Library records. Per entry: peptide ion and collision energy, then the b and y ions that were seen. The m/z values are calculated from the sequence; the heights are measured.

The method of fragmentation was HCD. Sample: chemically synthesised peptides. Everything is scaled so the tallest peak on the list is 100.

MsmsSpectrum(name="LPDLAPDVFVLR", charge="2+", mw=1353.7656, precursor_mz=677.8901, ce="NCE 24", moz=np.array([175.119, 211.144, 326.171, 423.248, 439.255, 510.292, 621.348, 845.488, 916.525, 1144.636]), rel=np.array([12, 18, 33, 7, 16, 42, 65, 100, 29, 15]), assignment=["y(1)", "b(2)", "b(3)", "y(7)++", "b(4)", "b(5)", "y(11)++", "y(7)", "y(8)", "y(10)"])

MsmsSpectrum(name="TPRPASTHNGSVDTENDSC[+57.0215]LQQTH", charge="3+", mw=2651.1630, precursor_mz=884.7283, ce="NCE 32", moz=np.array([156.077, 257.124, 355.209, 385.183, 424.722, 481.744, 510.254, 553.771, 603.305, 610.331, 626.326, 660.818, 711.378, 775.863, 832.885, 848.437, 873.388, 890.398, 933.914, 988.415, 1013.930, 1102.458, 1134.501, 1205.602, 1231.501, 1320.629, 1332.548, 1447.575, 1546.644, 1550.719]), rel=np.array([100, 52, 21, 25, 43, 54, 55, 55, 14, 9, 20, 86, 51, 30, 11, 40, 47, 32, 12, 17, 11, 22, 19, 13, 14, 10, 29, 31, 13, 10]), assignment=["y(1)", "y(2)", "b(3)", "y(3)", "b(8)++", "b(9)++", "b(10)++", "b(11)++", "b(12)++", "b(6)", "y(5)", "b(13)++", "b(7)", "b(15)++", "b(16)++", "b(8)", "y(7)", "b(17)++", "b(18)++", "y(8)", "b(19)++", "y(9)", "b(21)++", "b(12)", "y(10)", "b(13)", "y(11)", "y(12)", "y(13)", "b(15)"])

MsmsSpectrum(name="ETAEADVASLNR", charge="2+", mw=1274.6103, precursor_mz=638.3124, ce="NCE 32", moz=np.array([175.119, 231.098, 289.162, 302.135, 402.246, 431.177, 489.278, 502.214, 560.315, 617.241, 659.383, 716.310, 774.410, 787.347, 845.448, 974.490, 1045.527, 1146.575]), rel=np.array([10, 15, 11, 13, 10, 6, 46, 2, 94, 3, 65, 1, 93, 1, 100, 42, 43, 2]), assignment=["y(1)", "b(2)", "y(2)", "b(3)", "y(3)", "b(4)", "y(4)", "b(5)", "y(5)", "b(6)", "y(6)", "b(7)", "y(7)", "b(8)", "y(8)", "y(9)", "y(10)", "y(11)"])

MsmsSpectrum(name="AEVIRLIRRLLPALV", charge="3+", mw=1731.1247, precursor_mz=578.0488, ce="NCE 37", moz=np.array([118.086, 201.087, 231.170, 300.155, 399.260, 476.309, 525.861, 554.359, 569.341, 582.403, 610.901, 667.443, 715.970, 716.996, 751.488, 766.530, 808.030, 831.051]), rel=np.array([44, 29, 33, 4, 11, 5, 3, 13, 5, 5, 7, 10, 26, 18, 100, 12, 24, 4]), assignment=["y(1)", "b(2)", "y(2)", "b(3)", "y(4)", "b(8)++", "y(9)++", "b(9)++", "b(5)", "y(10)++", "b(10)++", "b(11)++", "b(12)++", "y(12)++", "b(13)++", "y(13)++", "b(14)++", "y(14)++"])

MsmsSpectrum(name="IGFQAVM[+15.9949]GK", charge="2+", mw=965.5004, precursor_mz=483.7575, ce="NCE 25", moz=np.array([147.113, 171.113, 204.134, 318.181, 325.171, 351.170, 398.705, 427.215, 446.240, 450.238, 517.277, 521.275, 616.345, 649.334, 763.381, 796.402, 820.402, 853.424]), rel=np.array([2, 22, 11, 14, 5, 16, 64, 6, 12, 26, 6, 70, 3, 49, 3, 29, 1, 100]), assignment=["y(1)", "b(2)", "y(2)", "b(3)", "y(6)++", "y(3)", "y(7)++", "y(8)++", "b(4)", "y(4)", "b(5)", "y(5)", "b(6)", "y(6)", "b(7)", "y(7)", "b(8)", "y(8)"])